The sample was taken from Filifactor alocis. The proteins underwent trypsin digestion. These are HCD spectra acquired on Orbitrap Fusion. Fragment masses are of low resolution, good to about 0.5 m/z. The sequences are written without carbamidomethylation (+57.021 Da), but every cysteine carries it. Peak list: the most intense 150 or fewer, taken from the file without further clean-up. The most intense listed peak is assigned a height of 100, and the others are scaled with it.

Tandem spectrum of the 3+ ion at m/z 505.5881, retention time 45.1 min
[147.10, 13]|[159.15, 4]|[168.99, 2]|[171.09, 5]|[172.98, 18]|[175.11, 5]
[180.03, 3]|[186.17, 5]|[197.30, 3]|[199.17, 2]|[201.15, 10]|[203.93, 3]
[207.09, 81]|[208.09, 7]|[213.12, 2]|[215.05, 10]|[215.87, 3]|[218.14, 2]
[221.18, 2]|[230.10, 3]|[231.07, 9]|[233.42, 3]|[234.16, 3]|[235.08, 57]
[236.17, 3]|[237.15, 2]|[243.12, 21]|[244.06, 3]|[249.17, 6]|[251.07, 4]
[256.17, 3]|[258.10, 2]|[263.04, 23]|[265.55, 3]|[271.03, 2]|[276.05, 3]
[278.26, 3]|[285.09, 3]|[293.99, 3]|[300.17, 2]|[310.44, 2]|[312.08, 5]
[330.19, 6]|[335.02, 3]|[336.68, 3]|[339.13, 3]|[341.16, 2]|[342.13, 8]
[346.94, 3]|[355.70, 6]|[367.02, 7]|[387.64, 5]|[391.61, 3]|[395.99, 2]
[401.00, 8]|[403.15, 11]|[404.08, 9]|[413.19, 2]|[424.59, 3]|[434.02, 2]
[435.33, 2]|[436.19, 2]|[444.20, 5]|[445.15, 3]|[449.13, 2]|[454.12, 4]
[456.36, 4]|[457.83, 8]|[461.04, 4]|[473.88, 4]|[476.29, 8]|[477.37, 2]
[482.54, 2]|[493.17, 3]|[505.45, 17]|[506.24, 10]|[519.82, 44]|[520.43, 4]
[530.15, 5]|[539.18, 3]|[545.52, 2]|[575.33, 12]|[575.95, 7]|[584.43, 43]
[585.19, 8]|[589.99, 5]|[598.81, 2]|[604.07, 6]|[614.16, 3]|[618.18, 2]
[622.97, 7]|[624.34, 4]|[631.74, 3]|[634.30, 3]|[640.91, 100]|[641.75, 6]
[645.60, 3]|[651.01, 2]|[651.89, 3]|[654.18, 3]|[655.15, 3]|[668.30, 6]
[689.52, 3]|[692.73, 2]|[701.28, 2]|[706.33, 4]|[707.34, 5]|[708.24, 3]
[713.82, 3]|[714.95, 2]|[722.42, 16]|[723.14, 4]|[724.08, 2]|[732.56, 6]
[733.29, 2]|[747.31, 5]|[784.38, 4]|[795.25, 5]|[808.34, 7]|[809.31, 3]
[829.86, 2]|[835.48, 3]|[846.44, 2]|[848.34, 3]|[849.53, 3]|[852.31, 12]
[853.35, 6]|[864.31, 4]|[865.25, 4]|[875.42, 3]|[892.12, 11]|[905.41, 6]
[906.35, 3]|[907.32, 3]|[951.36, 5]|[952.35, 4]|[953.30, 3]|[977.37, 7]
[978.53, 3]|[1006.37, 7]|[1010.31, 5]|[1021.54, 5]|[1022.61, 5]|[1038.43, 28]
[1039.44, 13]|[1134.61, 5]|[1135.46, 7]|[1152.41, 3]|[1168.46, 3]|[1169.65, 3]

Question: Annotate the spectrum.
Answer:
  147.10 y1
  276.05 y2
  852.31 y7
  951.36 y8
  1038.43 y9
  519.82 y9(2+)
  584.43 y10(2+)
  640.91 y11(2+)
  722.42 y12(2+)
  235.08 b2
  1168.46 b10
  575.33 y10-H2O(2+)
  207.09 a2
  853.35 y7 isotope
  1039.44 y9 isotope
  1169.65 b10 isotope

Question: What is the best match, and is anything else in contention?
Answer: AYLESVYREGAEK
Posterior probability: 99%
Alternative assignments: none in contention

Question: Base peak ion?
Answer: It is y11(2+) at m/z 640.91: the last 11 residues (LESVYREGAEK), charge 2+.

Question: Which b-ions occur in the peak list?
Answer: b2 and b10.

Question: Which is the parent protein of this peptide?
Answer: Tryptophan--tRNA ligase (trpS, D6GSQ9), residues 297 to 309.

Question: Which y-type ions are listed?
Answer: y1, y2, y7, y8, y9, y10, y11 and y12.